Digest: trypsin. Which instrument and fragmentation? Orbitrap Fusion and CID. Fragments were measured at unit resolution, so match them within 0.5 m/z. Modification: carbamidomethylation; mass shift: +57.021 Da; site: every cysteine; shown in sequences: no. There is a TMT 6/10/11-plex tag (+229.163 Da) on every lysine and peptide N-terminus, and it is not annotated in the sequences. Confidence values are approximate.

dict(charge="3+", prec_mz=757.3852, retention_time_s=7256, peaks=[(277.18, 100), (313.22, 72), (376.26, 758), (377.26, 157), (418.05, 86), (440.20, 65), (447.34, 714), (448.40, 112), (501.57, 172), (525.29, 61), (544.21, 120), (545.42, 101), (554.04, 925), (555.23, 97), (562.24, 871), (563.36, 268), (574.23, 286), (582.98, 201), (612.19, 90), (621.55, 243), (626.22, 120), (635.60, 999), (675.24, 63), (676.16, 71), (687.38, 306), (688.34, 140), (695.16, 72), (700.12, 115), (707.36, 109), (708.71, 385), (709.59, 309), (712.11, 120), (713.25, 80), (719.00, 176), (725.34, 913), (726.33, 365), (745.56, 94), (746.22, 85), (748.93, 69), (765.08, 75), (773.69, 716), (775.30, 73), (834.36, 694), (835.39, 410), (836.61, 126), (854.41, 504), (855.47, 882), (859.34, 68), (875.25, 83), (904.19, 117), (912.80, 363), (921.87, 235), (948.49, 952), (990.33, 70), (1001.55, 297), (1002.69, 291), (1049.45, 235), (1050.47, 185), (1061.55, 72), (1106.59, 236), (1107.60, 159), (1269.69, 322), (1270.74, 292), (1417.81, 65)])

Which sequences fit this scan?
1) NTELFSQGYFEYDAK | confident, 99%

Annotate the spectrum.
- b9++, 635.60
- b8++, 554.04
- y4+, 725.34
- y3+, 562.24
- y1+, 376.26
- b11++, 773.69
- y2+, 447.34
- b5+, 834.36
- y5+, 854.41
- b5+ iso1, 835.39
- b10++, 708.71
- y4+ iso1, 726.33
- b13++, 912.80
- b9+, 1269.69
- b4+, 687.38
- y6+, 1001.55
- b9+ iso1, 1270.74
- y3+ iso1, 563.36
- b8+, 1106.59
- b7+, 1049.45
- y7++, 582.98
- b7+ iso1, 1050.47
- y10++, 719.00
- b8+ iso1, 1107.60
- y1+ iso1, 377.26
- b4+ iso1, 688.34
- b9-H2O++, 626.22
- b10-H2O++, 700.12
- y2+ iso1, 448.40
- y4-H2O+, 707.36
- y9++, 675.24
- b7++, 525.29

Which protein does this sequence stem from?
pyruvate dehydrogenase (NADP(+)) (B0F472), residues 442 to 456 (not unique: other genes encoding it, 1).

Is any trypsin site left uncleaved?
Zero.

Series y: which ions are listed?
y1, y2, y3, y4, y5, y6, y7, y9 and y10.